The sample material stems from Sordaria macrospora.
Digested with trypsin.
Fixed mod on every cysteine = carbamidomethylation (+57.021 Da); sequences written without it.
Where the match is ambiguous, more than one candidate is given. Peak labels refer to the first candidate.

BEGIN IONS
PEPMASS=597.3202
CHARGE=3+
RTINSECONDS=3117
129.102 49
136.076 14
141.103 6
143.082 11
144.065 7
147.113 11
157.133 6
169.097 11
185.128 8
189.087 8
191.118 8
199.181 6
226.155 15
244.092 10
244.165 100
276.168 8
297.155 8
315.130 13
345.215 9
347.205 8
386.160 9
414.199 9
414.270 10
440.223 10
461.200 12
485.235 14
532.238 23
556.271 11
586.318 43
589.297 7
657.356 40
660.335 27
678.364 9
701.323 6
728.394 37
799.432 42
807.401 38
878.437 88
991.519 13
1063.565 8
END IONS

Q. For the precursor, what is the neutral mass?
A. First m/z − 1.00728, then × 3: 1788.939 Da.

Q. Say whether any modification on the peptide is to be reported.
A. Modifications to report: none.

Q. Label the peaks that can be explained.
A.
m/z 147.113: y1 +K
m/z 244.165: y2 +P
m/z 414.270: y4 +AV
m/z 586.318: y6 +GD
m/z 657.356: y7 +A
m/z 728.394: y8 +A
m/z 799.432: y9 +A
m/z 347.205: b3 +AFK
m/z 678.364: b6 +PAY
m/z 807.401: b7 +E
m/z 878.437: b8 +A
m/z 991.519: b9 +I
m/z 129.102: y1-H2O
m/z 226.155: y2-H2O
m/z 191.118: a2
m/z 141.103: internal PA-CO
m/z 143.082: internal AA
m/z 157.133: internal AI-CO
m/z 169.097: internal PA
m/z 185.128: internal AI
m/z 244.092: internal AGD
m/z 276.168: internal FK
m/z 315.130: internal AAGD
m/z 461.200: internal PAYE
m/z 532.238: internal PAYEA
m/z 136.076: immonium Y

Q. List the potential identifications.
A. AFKPAYEAIAAAGDAVPK (confidence 0.99)